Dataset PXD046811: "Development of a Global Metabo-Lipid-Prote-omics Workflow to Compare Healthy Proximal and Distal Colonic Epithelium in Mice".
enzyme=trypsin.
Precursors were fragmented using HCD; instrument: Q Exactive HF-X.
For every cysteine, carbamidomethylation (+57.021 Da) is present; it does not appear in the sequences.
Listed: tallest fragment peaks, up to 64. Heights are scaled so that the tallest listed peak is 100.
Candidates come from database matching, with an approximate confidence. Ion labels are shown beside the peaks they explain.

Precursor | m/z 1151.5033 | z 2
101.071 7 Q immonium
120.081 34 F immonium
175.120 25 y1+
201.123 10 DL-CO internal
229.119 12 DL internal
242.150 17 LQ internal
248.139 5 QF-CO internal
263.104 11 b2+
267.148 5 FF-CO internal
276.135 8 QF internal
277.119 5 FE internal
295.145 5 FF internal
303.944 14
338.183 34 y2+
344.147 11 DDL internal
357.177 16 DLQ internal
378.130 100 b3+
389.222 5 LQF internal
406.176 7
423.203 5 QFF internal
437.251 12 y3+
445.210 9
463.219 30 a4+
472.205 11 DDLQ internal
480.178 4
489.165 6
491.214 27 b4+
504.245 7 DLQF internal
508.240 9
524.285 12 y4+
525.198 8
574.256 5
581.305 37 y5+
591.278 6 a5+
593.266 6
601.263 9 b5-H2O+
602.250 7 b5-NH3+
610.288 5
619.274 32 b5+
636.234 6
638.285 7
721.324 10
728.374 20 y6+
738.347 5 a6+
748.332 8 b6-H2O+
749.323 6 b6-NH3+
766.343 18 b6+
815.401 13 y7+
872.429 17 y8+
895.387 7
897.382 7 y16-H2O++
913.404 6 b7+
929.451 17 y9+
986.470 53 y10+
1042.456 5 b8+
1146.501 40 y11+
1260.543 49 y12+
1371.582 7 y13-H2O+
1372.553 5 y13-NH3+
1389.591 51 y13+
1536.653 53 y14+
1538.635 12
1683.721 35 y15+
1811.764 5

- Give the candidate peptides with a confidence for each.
  FDDLQFFENCGGGSFGSVYR
Match confidence: 0.99

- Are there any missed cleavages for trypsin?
  Zero.

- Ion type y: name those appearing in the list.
  y1, y2, y3, y4, y5, y6, y7, y8, y9, y10, y11, y12, y13, y14 and y15.

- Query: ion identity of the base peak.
  m/z 378.130 is assigned as b3+, that is, the first 3 residues (FDD), charge 1+.